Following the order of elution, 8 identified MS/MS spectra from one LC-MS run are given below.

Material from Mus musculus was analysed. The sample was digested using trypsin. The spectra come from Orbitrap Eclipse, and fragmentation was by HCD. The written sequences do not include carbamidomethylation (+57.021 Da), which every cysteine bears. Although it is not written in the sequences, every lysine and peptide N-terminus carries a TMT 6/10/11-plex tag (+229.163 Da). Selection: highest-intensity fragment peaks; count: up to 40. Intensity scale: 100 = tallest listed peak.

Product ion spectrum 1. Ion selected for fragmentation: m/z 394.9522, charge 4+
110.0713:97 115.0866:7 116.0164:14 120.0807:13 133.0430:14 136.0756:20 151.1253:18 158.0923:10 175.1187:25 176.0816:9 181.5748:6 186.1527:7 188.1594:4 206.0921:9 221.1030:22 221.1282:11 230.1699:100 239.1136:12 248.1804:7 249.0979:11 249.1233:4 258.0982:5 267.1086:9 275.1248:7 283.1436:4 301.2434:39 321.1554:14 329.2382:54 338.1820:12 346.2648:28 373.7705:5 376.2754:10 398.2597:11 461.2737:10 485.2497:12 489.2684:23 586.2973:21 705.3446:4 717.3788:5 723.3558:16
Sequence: VCVEHHTFYR
Reliability: 99%
Also possible: none
Chemical formula: C68[13C]4H106N19[15N]O18S; Theoretical neutral mass: 1575.7819 Da; Precursor mass error: -1.4 ppm; Backbone bonds with an ion: 8 of 9; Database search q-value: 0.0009; Measured neutral mass: 1575.780 Da
Marked peaks: 175.12: y_1, 338.18: y_2, 485.25: y_3, 586.30: y_4, 723.36: y_5, 329.24: b_1, 489.27: b_2, 717.38: b_4, 158.09: y_1-NH3, 321.16: y_2-NH3, 705.34: y_5-H2O, 301.24: a_1, 461.27: a_2, 221.10: int(HT-H2O), 221.13: int(TF-CO), 239.11: int(HT), 249.10: int(EH-H2O), 249.12: int(TF), 267.11: int(EH), 275.12: int(HH), 110.07: immonium H, 120.08: immonium F, 133.04: immonium C(cam), 136.08: immonium Y, 230.17: cleaved tag

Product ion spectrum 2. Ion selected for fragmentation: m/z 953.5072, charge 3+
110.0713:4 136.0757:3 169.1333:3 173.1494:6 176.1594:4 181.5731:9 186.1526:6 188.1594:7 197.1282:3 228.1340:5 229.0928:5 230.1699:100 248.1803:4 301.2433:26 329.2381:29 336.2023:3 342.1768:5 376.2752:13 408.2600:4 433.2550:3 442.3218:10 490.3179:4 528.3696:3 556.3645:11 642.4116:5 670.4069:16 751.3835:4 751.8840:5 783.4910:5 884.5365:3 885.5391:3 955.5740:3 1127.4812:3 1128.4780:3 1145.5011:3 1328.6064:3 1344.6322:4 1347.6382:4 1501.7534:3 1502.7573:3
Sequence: VINNITAVSSEPPVREGCSENK
Reliability: 90%
Also possible: none
Chemical formula: C115[13C]8H206N32[15N]2O41S; Theoretical neutral mass: 2857.5010 Da; Precursor mass error: -0.4 ppm; Backbone bonds with an ion: 10 of 21; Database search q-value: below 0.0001; Measured neutral mass: 2857.500 Da
Marked peaks: 376.28: y_1, 490.32: y_2, 1501.75: y_11, 751.38: y_11++, 329.24: b_1, 442.32: b_2, 556.36: b_3, 670.41: b_4, 783.49: b_5, 884.54: b_6, 955.57: b_7, 301.24: a_1, 528.37: a_3, 642.41: a_4, 342.18: int(INN), 230.17: cleaved tag, 751.88: y_11++ 13C, 885.54: b_6 13C, 1502.76: y_11 13C

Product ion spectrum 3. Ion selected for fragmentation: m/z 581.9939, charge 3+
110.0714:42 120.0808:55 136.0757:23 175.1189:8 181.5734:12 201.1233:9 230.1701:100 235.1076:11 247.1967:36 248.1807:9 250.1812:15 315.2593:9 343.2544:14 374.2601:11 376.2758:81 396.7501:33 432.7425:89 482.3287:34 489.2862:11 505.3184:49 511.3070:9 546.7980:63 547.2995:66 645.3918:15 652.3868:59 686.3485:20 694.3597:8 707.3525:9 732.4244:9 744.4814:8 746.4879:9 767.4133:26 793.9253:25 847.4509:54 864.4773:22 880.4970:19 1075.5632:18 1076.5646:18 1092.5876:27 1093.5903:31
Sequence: LRYSDLDFEK
Reliability: 99%
Also possible: none
Chemical formula: C74[13C]8H128N16[15N]2O23; Theoretical neutral mass: 1742.9609 Da; Precursor mass error: -0.6 ppm; Backbone bonds with an ion: 7 of 9; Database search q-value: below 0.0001; Measured neutral mass: 1742.960 Da
Marked peaks: 376.28: y_1, 505.32: y_2, 652.39: y_3, 767.41: y_4, 880.50: y_5, 343.25: b_1, 250.18: b_2++, 864.48: b_5, 432.74: b_5++, 489.29: b_6++, 1092.59: b_7, 546.80: b_7++, 482.33: b_2-NH3, 645.39: b_3-NH3, 732.42: b_4-NH3, 847.45: b_5-NH3, 1075.56: b_7-NH3, 315.26: a_1, 120.08: immonium F, 136.08: immonium Y, 230.17: cleaved tag, 547.30: b_7++ 13C, 1076.56: b_7-NH3 13C, 1093.59: b_7 13C

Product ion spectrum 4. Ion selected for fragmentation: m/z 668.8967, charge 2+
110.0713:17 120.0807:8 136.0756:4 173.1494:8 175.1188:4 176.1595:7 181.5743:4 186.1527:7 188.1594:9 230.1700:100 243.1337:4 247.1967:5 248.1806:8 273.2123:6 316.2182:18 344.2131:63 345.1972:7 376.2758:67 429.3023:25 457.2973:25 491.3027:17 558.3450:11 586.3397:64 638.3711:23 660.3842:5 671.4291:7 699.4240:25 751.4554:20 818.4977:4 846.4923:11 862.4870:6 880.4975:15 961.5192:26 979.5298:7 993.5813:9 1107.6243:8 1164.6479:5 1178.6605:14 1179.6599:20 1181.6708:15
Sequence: NIELFDK
Reliability: 99%
Also possible: none
Chemical formula: C56[13C]8H103N11[15N]2O17; Theoretical neutral mass: 1335.7804 Da; Precursor mass error: -1.2 ppm; Backbone bonds with an ion: 6 of 6; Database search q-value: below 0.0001; Measured neutral mass: 1335.779 Da
Marked peaks: 376.28: y_1, 491.30: y_2, 638.37: y_3, 751.46: y_4, 880.50: y_5, 993.58: y_6, 344.21: b_1, 457.30: b_2, 586.34: b_3, 699.42: b_4, 846.49: b_5, 961.52: b_6, 862.49: y_5-H2O, 316.22: a_1, 429.30: a_2, 558.35: a_3, 671.43: a_4, 818.50: a_5, 660.38: p-NH3++, 243.13: int(IE), 120.08: immonium F, 230.17: cleaved tag

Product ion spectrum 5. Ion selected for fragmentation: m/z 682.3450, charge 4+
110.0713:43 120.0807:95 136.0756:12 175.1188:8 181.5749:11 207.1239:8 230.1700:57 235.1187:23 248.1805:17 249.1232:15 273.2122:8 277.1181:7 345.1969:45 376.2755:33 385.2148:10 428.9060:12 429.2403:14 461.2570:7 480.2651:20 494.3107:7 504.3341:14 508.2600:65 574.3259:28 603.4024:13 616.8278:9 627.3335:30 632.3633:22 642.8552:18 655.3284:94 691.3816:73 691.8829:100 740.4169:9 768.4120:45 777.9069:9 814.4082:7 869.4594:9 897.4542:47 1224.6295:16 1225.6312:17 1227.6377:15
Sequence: DYFLEFEGDPHCLRDVQK
Reliability: 99%
Also possible: none
Chemical formula: C117[13C]8H186N28[15N]2O36S; Theoretical neutral mass: 2725.3576 Da; Precursor mass error: -2.5 ppm; Backbone bonds with an ion: 12 of 17; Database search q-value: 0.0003; Measured neutral mass: 2725.351 Da
Marked peaks: 376.28: y_1, 504.33: y_2, 603.40: y_3, 494.31: y_6++, 574.33: y_7++, 642.86: y_8++, 428.91: y_8+++, 691.38: y_9++, 461.26: y_9+++, 345.20: b_1, 508.26: b_2, 655.33: b_3, 768.41: b_4, 897.45: b_5, 480.27: a_2, 627.33: a_3, 740.42: a_4, 869.46: a_5, 207.12: int(PH-CO), 235.12: int(PH), 249.12: int(EF-CO), 277.12: int(EF), 110.07: immonium H, 120.08: immonium F, 136.08: immonium Y, 230.17: cleaved tag, 429.24: y_8+++ 13C, 691.88: y_9++ 13C

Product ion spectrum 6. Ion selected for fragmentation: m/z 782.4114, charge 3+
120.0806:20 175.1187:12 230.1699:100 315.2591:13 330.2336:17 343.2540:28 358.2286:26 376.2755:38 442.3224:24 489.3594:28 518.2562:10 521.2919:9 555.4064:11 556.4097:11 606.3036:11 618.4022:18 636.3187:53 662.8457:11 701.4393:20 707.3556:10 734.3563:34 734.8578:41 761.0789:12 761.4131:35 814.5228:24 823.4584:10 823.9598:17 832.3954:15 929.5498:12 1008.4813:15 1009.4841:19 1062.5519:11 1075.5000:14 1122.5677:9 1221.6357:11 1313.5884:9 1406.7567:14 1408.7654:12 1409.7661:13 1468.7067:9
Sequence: QYDAGRDGFIDLM[Oxidation]ELK
Reliability: 99%
Also possible: none
Chemical formula: C98[13C]8H167N23[15N]2O32S; Theoretical neutral mass: 2344.2139 Da; Precursor mass error: -0.6 ppm; Backbone bonds with an ion: 9 of 15; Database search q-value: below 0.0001; Measured neutral mass: 2344.212 Da
Marked peaks: 376.28: y_1, 489.36: y_2, 618.40: y_3, 358.23: b_1, 521.29: b_2, 636.32: b_3, 707.36: b_4, 518.26: b_7++, 734.36: b_11++, 701.44: y_4-CH4SO, 814.52: y_5-CH4SO, 929.55: y_6-CH4SO, 1075.50: b_8-NH3, 330.23: a_1, 761.08: p-CH4SO+++, 120.08: immonium F, 230.17: cleaved tag, 734.86: b_11++ 13C

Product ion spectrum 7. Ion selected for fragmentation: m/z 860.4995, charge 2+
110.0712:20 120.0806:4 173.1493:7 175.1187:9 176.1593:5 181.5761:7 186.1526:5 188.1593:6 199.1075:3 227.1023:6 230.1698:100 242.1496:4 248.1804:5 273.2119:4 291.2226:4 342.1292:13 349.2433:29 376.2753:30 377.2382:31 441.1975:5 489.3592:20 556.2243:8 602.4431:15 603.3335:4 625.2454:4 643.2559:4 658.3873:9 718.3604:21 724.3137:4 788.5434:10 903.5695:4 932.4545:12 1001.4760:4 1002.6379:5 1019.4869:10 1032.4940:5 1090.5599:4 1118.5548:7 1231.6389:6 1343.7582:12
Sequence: FPEDVDSVIIK
Reliability: 99%
Also possible: none
Chemical formula: C74[13C]8H132N14[15N]2O23; Theoretical neutral mass: 1718.9860 Da; Precursor mass error: -0.9 ppm; Backbone bonds with an ion: 9 of 10; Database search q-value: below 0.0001; Measured neutral mass: 1718.984 Da
Marked peaks: 376.28: y_1, 489.36: y_2, 602.44: y_3, 788.54: y_5, 903.57: y_6, 1002.64: y_7, 1343.76: y_10, 377.24: b_1, 603.33: b_3, 718.36: b_4, 932.45: b_6, 1019.49: b_7, 1118.55: b_8, 1231.64: b_9, 1001.48: b_7-H2O, 349.24: a_1, 1090.56: a_8, 199.11: int(PE-CO), 227.10: int(PE), 342.13: int(PED), 441.20: int(PEDV), 556.22: int(PEDVD), 643.26: int(PEDVDS), 120.08: immonium F, 230.17: cleaved tag

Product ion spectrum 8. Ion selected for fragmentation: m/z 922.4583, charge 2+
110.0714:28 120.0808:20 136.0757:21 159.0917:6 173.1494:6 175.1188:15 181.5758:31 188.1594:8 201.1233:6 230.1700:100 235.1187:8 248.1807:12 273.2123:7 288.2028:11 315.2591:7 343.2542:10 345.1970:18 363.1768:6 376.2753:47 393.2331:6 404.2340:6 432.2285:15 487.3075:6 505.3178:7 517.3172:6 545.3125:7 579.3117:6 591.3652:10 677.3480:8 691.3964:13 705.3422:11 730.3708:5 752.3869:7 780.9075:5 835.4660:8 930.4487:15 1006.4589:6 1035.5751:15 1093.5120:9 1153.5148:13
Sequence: DSICFWDWEK
Reliability: 99%
Also possible: none
Chemical formula: C80[13C]8H124N16[15N]2O23S; Theoretical neutral mass: 1842.9017 Da; Precursor mass error: +0.2 ppm; Backbone bonds with an ion: 7 of 9; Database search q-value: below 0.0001; Measured neutral mass: 1842.902 Da
Marked peaks: 376.28: y_1, 505.32: y_2, 691.40: y_3, 345.20: b_1, 432.23: b_2, 545.31: b_3, 705.34: b_4, 1153.51: b_7, 487.31: y_2-H2O, 404.23: a_2, 517.32: a_3, 677.35: a_4, 120.08: immonium F, 159.09: immonium W, 230.17: cleaved tag